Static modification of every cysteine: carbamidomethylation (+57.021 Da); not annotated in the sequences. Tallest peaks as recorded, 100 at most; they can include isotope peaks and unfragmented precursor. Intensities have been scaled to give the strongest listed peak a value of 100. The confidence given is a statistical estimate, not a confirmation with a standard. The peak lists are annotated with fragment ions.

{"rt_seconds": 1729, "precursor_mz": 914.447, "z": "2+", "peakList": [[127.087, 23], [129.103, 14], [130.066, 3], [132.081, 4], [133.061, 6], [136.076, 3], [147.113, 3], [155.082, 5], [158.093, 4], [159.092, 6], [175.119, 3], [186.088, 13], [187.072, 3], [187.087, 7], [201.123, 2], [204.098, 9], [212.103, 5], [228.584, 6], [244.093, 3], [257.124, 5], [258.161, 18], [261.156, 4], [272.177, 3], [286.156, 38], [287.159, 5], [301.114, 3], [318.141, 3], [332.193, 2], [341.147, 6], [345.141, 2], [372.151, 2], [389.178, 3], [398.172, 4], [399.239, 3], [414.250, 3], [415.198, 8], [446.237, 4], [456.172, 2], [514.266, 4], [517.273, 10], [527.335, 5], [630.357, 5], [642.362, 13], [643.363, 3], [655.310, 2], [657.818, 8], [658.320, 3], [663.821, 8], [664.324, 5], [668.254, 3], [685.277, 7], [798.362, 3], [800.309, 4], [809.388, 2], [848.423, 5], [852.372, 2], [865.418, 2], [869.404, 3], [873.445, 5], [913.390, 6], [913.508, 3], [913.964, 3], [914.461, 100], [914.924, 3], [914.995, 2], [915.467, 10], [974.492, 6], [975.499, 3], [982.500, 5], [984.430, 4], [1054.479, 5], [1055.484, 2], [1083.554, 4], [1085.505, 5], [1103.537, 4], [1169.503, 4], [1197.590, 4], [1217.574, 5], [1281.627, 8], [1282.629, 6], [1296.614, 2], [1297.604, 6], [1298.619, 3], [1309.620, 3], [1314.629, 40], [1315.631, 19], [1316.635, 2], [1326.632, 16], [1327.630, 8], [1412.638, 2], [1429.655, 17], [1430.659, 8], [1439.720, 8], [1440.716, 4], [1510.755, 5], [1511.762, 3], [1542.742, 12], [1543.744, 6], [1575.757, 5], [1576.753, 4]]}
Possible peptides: unidentified
Precursor neutral mass: 1826.879 Da

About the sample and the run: Sample origin: Homo sapiens. The study characterises the protein content of stress granules in a neural human cell model carrying wild-type FUS or the ALS-linked FUS P525L mutant. Stress granules induced by arsenite were immunoprecipitated through GFP-tagged G3BP1, with beads-only controls, in triplicate. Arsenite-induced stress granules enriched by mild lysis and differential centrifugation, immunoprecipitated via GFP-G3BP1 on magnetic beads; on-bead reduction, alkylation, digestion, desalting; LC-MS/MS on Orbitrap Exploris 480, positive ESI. The sample: material: stress granule immunoprecipitate; genotype: FUS wild type; treatment: anti-GFP pull-down (GFP-G3BP1); stress: sodium arsenite 0.5 mM. Protease used: trypsin. Run on Orbitrap Exploris 480, fragmented with HCD.